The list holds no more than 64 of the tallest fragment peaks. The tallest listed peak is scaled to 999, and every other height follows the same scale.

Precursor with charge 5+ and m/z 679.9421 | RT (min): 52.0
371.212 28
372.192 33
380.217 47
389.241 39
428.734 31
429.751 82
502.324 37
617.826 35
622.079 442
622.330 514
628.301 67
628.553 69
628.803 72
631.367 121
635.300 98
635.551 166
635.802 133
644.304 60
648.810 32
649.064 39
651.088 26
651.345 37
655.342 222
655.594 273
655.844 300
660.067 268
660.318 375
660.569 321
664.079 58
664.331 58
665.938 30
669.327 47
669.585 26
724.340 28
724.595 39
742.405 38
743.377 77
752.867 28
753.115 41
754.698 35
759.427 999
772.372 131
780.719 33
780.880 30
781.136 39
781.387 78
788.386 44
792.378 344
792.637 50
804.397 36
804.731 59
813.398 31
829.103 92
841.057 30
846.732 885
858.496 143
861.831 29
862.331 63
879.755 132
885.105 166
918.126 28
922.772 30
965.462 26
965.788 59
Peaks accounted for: nothing assigned
Top candidate: unidentified

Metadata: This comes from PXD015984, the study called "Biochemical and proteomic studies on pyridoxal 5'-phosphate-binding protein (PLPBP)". organism=Homo sapiens. Conditions of this sample: treatment: DSSO cross-linking. Protease used: trypsin. Instrument and fragmentation method: Orbitrap Fusion ETD, CID.